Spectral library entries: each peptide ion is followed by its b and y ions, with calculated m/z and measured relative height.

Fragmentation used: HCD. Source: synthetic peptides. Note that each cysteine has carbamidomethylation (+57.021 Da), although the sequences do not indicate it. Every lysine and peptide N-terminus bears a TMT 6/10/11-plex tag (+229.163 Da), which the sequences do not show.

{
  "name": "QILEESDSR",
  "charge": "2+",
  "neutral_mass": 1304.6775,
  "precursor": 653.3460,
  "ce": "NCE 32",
  "peaks": {"175.12": [6, "y1"], "262.15": [100, "y2"], "358.23": [18, "b1"], "377.18": [1, "y3"], "464.21": [6, "y4"], "471.31": [14, "b2"], "584.40": [11, "b3"], "593.25": [6, "y5"], "713.44": [13, "b4"], "722.30": [3, "y6"], "835.38": [7, "y7"], "842.48": [11, "b5"], "929.51": [3, "b6"], "948.46": [10, "y8"], "1044.54": [57, "b7"], "1131.57": [3, "b8"]}
}

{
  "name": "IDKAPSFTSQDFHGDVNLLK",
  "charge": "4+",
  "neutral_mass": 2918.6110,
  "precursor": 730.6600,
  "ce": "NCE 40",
  "peaks": {"343.25": [15, "b1"], "376.28": [87, "y1"], "408.28": [8, "y5²⁺"], "443.79": [19, "b4²⁺"], "458.28": [25, "b2"], "489.36": [50, "y2"], "492.32": [2, "b5²⁺"], "535.83": [19, "b6²⁺"], "562.83": [10, "y8²⁺"], "602.44": [18, "y3"], "609.37": [20, "b7²⁺"], "645.01": [3, "b13³⁺"], "659.89": [16, "b8²⁺"], "664.02": [4, "b14³⁺"], "702.36": [29, "b15³⁺"], "716.49": [26, "y4"], "735.38": [3, "b16³⁺"], "767.44": [12, "b10²⁺"], "773.40": [8, "b17³⁺"], "815.56": [16, "y5"], "824.95": [100, "b11²⁺"], "898.49": [17, "b12²⁺"], "930.58": [10, "y6"], "987.60": [33, "y7"], "1124.66": [4, "y8"], "1231.68": [3, "y18²⁺"]}
}

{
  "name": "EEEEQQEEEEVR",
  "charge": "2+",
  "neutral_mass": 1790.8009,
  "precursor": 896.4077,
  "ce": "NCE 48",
  "peaks": {"175.12": [100, "y1"], "274.19": [50, "y2"], "359.21": [47, "b1"], "403.23": [18, "y3"], "488.26": [43, "b2"], "532.27": [15, "y4"], "617.30": [53, "b3"], "661.32": [10, "y5"], "746.34": [42, "b4"], "790.36": [4, "y6"], "874.40": [21, "b5"], "918.42": [2, "y7"], "1002.46": [7, "b6"], "1046.47": [2, "y8"], "1131.50": [3, "b7"], "1175.52": [2, "y9"], "1260.54": [2, "b8"], "1304.56": [1, "y10"]}
}

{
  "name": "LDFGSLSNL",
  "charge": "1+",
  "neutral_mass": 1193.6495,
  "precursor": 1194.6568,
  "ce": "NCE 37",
  "peaks": {"246.14": [1, "y2"], "343.25": [26, "b1"], "458.28": [100, "b2"], "605.35": [17, "b3"], "662.37": [25, "b4"], "749.40": [32, "b5"], "862.49": [8, "b6"], "949.52": [5, "b7"], "1063.56": [3, "b8"]}
}

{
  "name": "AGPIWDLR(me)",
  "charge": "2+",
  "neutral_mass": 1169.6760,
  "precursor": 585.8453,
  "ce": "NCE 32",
  "peaks": {"189.13": [12, "y1"], "301.21": [9, "b1"], "302.22": [100, "y2"], "358.23": [5, "b2"], "568.37": [9, "b4"], "754.44": [3, "b5"], "813.46": [2, "y6"], "869.47": [57, "b6"], "870.48": [35, "y7"], "982.56": [3, "b7"]}
}

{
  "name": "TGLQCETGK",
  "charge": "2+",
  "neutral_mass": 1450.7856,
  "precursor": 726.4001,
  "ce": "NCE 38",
  "peaks": {"331.22": [57, "b1"], "376.28": [100, "y1"], "388.24": [84, "b2"], "433.30": [85, "y2"], "501.32": [70, "b3"], "534.34": [51, "y3"], "629.38": [65, "b4"], "663.39": [59, "y4"], "789.41": [51, "b5"], "823.42": [43, "y5"], "918.46": [63, "b6"], "951.48": [48, "y6"], "1121.58": [44, "y8"]}
}

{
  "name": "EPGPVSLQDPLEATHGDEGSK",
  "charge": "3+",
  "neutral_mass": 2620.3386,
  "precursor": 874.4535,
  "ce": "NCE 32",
  "peaks": {"359.21": [85, "b1"], "376.28": [10, "y1"], "456.27": [3, "b2"], "463.31": [5, "y2"], "479.74": [53, "y7²⁺"], "513.29": [10, "b3"], "520.33": [21, "y3"], "530.27": [19, "y8²⁺"], "565.79": [18, "y9²⁺"], "630.31": [11, "y10²⁺"], "649.37": [23, "y4"], "686.85": [2, "y11²⁺"], "709.41": [23, "b5"], "735.38": [100, "y12²⁺"], "764.40": [13, "y5"], "792.89": [6, "y13²⁺"], "796.44": [13, "b6"], "821.42": [69, "y6"], "856.92": [3, "y14²⁺"], "900.97": [5, "b15²⁺"], "909.52": [10, "b7"], "913.46": [2, "y15²⁺"], "929.48": [5, "b16²⁺"], "956.98": [5, "y16²⁺"], "958.48": [26, "y7"], "986.99": [5, "b17²⁺"], "1037.58": [13, "b8"], "1051.52": [3, "b18²⁺"], "1055.04": [2, "y18²⁺"], "1059.53": [13, "y8"], "1130.56": [10, "y9"], "1132.07": [16, "y20²⁺"], "1152.61": [47, "b9"], "1259.61": [5, "y10"], "1469.74": [5, "y12"], "1491.79": [3, "b12"]}
}